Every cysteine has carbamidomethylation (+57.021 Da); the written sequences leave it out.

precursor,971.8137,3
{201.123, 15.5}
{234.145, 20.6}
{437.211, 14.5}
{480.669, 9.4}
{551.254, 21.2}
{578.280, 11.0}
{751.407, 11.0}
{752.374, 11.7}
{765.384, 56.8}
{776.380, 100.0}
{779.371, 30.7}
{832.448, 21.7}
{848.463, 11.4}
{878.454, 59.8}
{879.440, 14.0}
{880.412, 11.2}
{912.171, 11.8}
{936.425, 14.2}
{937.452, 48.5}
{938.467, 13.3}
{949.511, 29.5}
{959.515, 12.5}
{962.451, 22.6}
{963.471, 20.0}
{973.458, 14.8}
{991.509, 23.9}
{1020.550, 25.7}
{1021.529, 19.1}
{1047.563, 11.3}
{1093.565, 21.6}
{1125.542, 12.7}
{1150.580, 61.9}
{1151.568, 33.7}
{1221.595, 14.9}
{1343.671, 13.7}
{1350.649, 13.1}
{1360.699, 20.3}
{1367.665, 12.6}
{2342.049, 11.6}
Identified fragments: 234.15: y2 | 578.28: y5 | 776.38: y7 | 832.45: b8 | 962.45: y8 | 1125.54: y9 | 1343.67: y22(2+) | 1360.70: b13 | 1367.67: y11
Possible sequences:
* LGGSLQYILGEQTWIEYWPTSQESK [high, 90%]
Elemental formula: C134H197N31O42
Precursor mass error: -1.4 ppm
Share of listed intensity explained: 26%
Protein's organism: Danio rerio
Neutral mass: 2912.419 Da

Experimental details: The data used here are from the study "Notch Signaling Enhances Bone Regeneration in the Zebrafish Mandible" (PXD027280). This one is from Danio rerio. Experimental condition: material: regenerating mandible tissue. The enzyme used for digestion was trypsin. The experiment used Q Exactive HF as its mass spectrometer. The software merged each recognised isotope cluster into one peak at charge 1.